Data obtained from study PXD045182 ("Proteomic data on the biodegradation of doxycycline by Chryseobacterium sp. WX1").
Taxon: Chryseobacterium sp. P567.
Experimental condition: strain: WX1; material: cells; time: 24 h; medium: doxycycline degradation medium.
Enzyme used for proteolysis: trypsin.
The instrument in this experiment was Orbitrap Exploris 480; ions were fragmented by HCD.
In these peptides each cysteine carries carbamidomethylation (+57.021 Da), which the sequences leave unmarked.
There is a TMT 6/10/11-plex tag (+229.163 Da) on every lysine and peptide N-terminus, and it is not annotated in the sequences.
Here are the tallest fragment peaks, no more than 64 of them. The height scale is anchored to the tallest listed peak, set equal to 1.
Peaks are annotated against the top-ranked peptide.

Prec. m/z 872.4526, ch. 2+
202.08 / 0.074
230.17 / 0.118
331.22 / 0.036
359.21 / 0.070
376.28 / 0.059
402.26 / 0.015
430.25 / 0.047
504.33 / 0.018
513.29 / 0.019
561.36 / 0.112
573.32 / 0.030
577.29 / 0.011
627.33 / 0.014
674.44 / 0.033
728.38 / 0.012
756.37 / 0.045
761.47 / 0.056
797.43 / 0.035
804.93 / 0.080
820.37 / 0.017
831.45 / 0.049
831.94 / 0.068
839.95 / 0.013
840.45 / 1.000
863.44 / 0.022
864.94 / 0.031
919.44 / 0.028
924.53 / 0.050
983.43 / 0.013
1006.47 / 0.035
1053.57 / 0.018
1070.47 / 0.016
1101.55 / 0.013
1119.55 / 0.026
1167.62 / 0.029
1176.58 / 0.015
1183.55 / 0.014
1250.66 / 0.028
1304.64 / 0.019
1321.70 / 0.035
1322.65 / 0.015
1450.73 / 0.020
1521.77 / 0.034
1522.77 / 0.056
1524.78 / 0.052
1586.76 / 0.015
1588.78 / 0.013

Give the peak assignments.
precursor-CH4SO^2	840.45
intact tag	230.17
y3	561.36
b1	359.21
y1	376.28
y5	761.47
y6	924.53
b2	430.25
b5-CH4SO	756.37
a1	331.22
y10-CH4SO	1321.70
b7-CH4SO	1006.47
y4	674.44
y8	1167.62
y9-CH4SO	1250.66
b6-CH4SO	919.44
b8-CH4SO	1119.55
precursor-H2O^2	863.44
b3-CH4SO	513.29
b10-CH4SO	1304.64
y2	504.33
y7	1053.57
b5	820.37
b7	1070.47
a2	402.26
b9-CH4SO	1176.58
b4-CH4SO	627.33
b8	1183.55
b6	983.43
b3	577.29

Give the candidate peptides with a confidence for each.
EAM(+15.99)NEYSIGQK (confidence 99%)

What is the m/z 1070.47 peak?
At m/z 1070.47: b7, corresponding to the first 7 residues (EAMNEYS), charge 1+.

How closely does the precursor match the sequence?
The m/z should be 872.4530 in theory, so the error is -0.5 ppm.

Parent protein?
Aminopeptidase P family protein (EU348_03315, A0A411DIP1, Chryseobacterium indologenes), residues 333 to 343.